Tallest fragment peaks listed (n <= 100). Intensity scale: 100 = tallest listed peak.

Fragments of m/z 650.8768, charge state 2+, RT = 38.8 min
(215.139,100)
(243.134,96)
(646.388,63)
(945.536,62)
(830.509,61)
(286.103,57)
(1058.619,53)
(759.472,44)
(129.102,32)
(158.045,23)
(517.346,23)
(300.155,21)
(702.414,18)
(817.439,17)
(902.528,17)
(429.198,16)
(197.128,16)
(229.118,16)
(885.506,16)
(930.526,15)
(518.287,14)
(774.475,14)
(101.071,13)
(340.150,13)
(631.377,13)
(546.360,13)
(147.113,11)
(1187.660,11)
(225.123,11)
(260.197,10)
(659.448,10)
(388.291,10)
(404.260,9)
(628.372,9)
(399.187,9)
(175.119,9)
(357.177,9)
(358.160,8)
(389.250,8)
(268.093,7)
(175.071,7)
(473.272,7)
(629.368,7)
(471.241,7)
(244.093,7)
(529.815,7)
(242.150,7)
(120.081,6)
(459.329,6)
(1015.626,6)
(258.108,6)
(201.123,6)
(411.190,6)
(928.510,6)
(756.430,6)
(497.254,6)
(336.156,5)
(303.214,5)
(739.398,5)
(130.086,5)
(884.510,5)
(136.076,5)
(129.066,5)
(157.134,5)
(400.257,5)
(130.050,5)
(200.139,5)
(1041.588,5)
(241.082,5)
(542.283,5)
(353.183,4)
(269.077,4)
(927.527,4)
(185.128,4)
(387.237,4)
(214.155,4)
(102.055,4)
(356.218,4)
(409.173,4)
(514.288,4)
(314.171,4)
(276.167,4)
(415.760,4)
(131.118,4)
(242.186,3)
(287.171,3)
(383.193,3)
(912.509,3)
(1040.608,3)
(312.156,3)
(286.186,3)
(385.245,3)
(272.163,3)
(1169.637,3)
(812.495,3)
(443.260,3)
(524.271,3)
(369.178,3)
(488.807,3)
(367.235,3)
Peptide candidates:
1. LELDAIELTRK (99%)
PTMs: none | Formula: C57H101N15O19 | Bond coverage: 10 of 10 | Order taken from the database: none
Ions assigned:
102.055 → E immonium
129.102 → y(1)-H2O
130.086 → y(1)-NH3
147.113 → y(1)
157.134 → internal-AI-CO
185.128 → internal-AI
201.123 → internal-LD-CO
215.139 → a(2)
225.123 → b(2)-H2O
229.118 → internal-LD
243.134 → b(2)
286.186 → y(2)-NH3
300.155 → internal-LDA
303.214 → y(2)
314.171 → internal-AIE
340.150 → internal-ELD-H2O
356.218 → b(3)
358.160 → internal-ELD
387.237 → y(3)-NH3
404.260 → y(3)
415.760 → y(7)^2+
429.198 → internal-ELDA
471.241 → b(4)
473.272 → y(8)^2+
514.288 → a(5)
517.346 → y(4)
524.271 → b(5)-H2O
529.815 → y(9)^2+
542.283 → b(5)
628.372 → y(5)-H2O
629.368 → y(5)-NH3
646.388 → y(5)
759.472 → y(6)
812.495 → y(7)-H2O
830.509 → y(7)
927.527 → y(8)-H2O
928.510 → y(8)-NH3
945.536 → y(8)
1040.608 → y(9)-H2O
1041.588 → y(9)-NH3
1058.619 → y(9)
1187.660 → y(10)

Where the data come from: Fragmentation by HCD. Material: synthetic peptides.